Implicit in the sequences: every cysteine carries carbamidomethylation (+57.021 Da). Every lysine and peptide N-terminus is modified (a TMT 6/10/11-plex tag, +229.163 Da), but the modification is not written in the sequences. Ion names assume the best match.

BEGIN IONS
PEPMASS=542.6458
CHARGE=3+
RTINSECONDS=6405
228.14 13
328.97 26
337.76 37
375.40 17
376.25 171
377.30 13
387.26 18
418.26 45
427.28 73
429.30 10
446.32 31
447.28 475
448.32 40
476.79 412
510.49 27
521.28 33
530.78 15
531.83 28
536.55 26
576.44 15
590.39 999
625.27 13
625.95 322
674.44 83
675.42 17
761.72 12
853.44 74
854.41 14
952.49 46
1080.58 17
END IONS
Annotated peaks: y4++ = 337.76; y1 = 376.25; y1 M+1 = 377.30; b2 = 418.26; b7++ = 427.28; y2 = 447.28; y2 M+1 = 448.32; b8++ = 476.79; b9-H2O++ = 531.83; precursor-H2O+++ = 536.55; b10++ = 590.39; b11++ = 625.95; y4 = 674.44; y4 M+1 = 675.42; b7 = 853.44; b7 M+1 = 854.41; b8 = 952.49; b9 = 1080.58
Best hit: STGYGSAVQVAK
Match confidence: 99%
PTMs: only the fixed ones; Error: -2.1 ppm; Backbone bonds with an ion: 6 of 11; Measured neutral mass: 1624.916 Da; Order not shown by the fragments: S1-T2, G3-A7

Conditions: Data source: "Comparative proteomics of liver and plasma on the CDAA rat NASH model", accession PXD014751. The sample is from Rattus norvegicus. Sample details: strain: Han Wistar (RjHan:WI); time: 12 weeks on diet; diet: CDAA and CSAA animals mixed in one TMT plex. Peptides were generated by digestion with trypsin. Instrument: Orbitrap Fusion Lumos (fragmentation by CID). Fragment masses are of low resolution, good to about 0.5 m/z.